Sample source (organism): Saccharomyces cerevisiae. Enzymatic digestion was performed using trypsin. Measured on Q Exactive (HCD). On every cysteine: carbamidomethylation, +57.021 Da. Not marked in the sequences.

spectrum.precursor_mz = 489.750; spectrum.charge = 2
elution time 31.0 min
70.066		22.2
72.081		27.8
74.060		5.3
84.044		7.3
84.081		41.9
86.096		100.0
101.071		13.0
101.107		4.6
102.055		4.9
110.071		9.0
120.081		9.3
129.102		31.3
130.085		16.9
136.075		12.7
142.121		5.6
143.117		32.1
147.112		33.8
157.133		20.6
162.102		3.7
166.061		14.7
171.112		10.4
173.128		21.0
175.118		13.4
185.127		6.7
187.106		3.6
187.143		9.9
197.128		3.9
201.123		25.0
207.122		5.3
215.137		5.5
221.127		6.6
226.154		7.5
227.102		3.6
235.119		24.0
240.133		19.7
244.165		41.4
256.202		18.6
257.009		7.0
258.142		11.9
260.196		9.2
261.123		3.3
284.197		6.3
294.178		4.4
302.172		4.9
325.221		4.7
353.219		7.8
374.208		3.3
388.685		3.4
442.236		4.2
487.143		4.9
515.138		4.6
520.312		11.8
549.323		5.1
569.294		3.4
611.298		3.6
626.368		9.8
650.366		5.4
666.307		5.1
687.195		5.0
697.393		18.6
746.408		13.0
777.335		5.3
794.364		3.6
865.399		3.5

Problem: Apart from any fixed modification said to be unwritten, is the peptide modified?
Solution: None.

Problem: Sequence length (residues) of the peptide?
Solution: The peptide is 8 residues long.

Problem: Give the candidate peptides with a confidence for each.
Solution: LAQDEQFK
Estimated probability: 0.90

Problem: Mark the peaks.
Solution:
- 84.044: Imm-E-H2O
- 84.081: Imm-K-NH3
- 86.096: Imm-L/I
- 101.071: Imm-Q
- 101.107: Imm-K
- 102.055: Imm-E
- 120.081: Imm-F
- 129.102: y1-H2O
- 130.085: y1-NH3
- 147.112: y1
- 157.133: a2
- 185.127: b2
- 294.178: y2
- 388.685: y6-H2O 2+
- 666.307: y5
- 777.335: y6-NH3
- 794.364: y6
- 865.399: y7